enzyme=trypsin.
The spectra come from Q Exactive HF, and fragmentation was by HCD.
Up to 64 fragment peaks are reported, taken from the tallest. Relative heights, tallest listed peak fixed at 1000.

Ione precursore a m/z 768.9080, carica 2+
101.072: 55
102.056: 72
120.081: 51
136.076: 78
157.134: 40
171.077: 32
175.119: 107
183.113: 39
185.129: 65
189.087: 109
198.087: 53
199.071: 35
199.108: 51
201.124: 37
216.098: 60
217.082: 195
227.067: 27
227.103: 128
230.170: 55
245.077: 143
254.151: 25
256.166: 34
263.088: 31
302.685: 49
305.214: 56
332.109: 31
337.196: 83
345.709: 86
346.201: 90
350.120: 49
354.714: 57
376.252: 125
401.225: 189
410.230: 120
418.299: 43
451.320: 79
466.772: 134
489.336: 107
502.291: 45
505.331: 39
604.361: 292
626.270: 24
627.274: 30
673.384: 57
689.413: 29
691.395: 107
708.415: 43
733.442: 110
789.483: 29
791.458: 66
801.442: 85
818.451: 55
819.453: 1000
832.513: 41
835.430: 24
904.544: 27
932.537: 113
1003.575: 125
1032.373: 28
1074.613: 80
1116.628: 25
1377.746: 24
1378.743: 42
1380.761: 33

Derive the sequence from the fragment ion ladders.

Precursor at m/z 768.9080 and 2+, hence neutral mass 1535.801 Da.

b fragments, read from the N-terminus, starting with one proton (1.007):
b1 376.252: +375.245 = A with the terminal +304.21
b2 489.336: +113.084 = L/I
b3 604.361: +115.025 = D
b4 691.395: +87.034 = S
b5 819.453: +128.058 = Q
b6 932.537: +113.084 = L/I
b7 1003.575: +71.038 = A
b8 1074.613: +71.038 = A
Mass difference, last b ion to MH+ minus H2O: 444.19 = a gap, not read here

These steps get as far as [+304.2071]-ALDSQLAA<gap 444.19>, leaving the gaps open. L is written for L/I.

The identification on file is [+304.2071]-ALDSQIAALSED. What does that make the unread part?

444.19: LSED, 444.186 by calculation
The whole peptide comes to 1535.800 Da, against 1535.801 measured.

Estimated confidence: firm, 99%
Peak annotations: {"imm(Q)": 101.072, "imm(E)": 102.056, "IA-CO internal": 157.134, "LS-H2O internal": 183.113, "IA internal": 185.129, "SE-CO internal": 189.087, "SQ-H2O internal": 198.087, "SE-H2O internal": 199.071, "LS internal": 201.124, "SQ internal": 216.098, "SE internal": 217.082, "y2-H2O+": 245.077, "IAA internal": 256.166, "y2+": 263.088, "whole tag": 305.214, "y3-H2O+": 332.109, "y3+": 350.120, "b1+": 376.252, "b2+": 489.336, "b3+": 604.361, "b4-H2O+": 673.384, "b4+": 691.395, "a5+": 791.458, "b5-H2O+": 801.442, "b5+": 819.453, "a6+": 904.544, "b6+": 932.537, "b7+": 1003.575, "b8+": 1074.613}